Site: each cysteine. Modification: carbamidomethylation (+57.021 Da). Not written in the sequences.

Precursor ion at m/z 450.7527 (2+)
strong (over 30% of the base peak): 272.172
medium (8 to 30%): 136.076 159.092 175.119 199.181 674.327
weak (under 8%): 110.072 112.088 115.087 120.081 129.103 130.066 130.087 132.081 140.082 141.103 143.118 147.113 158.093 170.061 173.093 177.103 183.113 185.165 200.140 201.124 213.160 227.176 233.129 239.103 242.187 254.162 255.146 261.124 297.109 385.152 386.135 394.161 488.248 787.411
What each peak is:
  112.09 R-NH3 immonium
  158.09 y1-NH3
  159.09 W immonium
  175.12 y1
  199.18 a2
  227.18 b2
  254.16 y2-H2O
  255.15 y2-NH3
  272.17 y2
  488.25 y4
  674.33 y5
  787.41 y6
Call: LLWTDPR
Est. probability: 98%
Alternatives: nothing close
Precursor mass error: +4.8 ppm
Intensity explained: 68%
Bonds covered: 5 of 6
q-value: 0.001
From protein: Thrombospondin-3 (THBS3, A0A5F5PWI9)
Protein's organism: Equus caballus
Measured neutral mass: 899.491 Da
Stretches of unproven order: T4-D5

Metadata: Sample: Equus caballus. The sample: material: synovial fluid; extract: ProteoMiner depleted. The enzyme used for digestion was trypsin. Mass spectrometer used: Q Exactive.